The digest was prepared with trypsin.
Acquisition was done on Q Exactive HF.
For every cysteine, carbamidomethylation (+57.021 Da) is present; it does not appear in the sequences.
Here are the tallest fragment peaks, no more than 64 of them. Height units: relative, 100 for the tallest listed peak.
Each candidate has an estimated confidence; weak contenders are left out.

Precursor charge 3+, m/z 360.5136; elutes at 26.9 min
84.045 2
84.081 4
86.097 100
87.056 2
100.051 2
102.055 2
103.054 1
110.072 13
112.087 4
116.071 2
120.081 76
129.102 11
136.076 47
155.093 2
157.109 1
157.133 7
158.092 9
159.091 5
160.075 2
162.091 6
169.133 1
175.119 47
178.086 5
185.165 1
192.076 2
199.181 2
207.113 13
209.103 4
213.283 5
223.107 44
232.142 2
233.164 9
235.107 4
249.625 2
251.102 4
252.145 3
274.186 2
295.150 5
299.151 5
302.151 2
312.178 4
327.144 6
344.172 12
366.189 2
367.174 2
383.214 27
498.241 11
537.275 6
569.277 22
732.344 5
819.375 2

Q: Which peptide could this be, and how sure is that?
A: {"IFSYADAHR": "99%"}

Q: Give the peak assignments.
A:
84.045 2 unknown
84.081 4 unknown
86.097 100 L/I immonium
87.056 2 unknown
100.051 2 unknown
102.055 2 unknown
103.054 1 unknown
110.072 13 H immonium
112.087 4 R-NH3 immonium
116.071 2 unknown
120.081 76 F immonium
129.102 11 unknown
136.076 47 Y immonium
155.093 2 unknown
157.109 1 y1-H2O
157.133 7 unknown
158.092 9 y1-NH3
159.091 5 unknown
160.075 2 unknown
162.091 6 unknown
169.133 1 unknown
175.119 47 y1
178.086 5 unknown
185.165 1 unknown
192.076 2 unknown
199.181 2 unknown
207.113 13 internal-FS-CO
209.103 4 internal-AH
213.283 5 unknown
223.107 44 internal-SY-CO
232.142 2 unknown
233.164 9 a2
235.107 4 internal-FS
249.625 2 y4 2+
251.102 4 internal-SY
252.145 3 unknown
274.186 2 unknown
295.150 5 y2-NH3
299.151 5 unknown
302.151 2 unknown
312.178 4 y2
327.144 6 unknown
344.172 12 unknown
366.189 2 y3-NH3
367.174 2 unknown
383.214 27 y3
498.241 11 y4
537.275 6 unknown
569.277 22 y5
732.344 5 y6
819.375 2 y7

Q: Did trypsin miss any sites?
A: Count: 0.

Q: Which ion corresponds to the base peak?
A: The annotation at m/z 86.097 is L/I immonium, which stands for the immonium ion of leucine or isoleucine.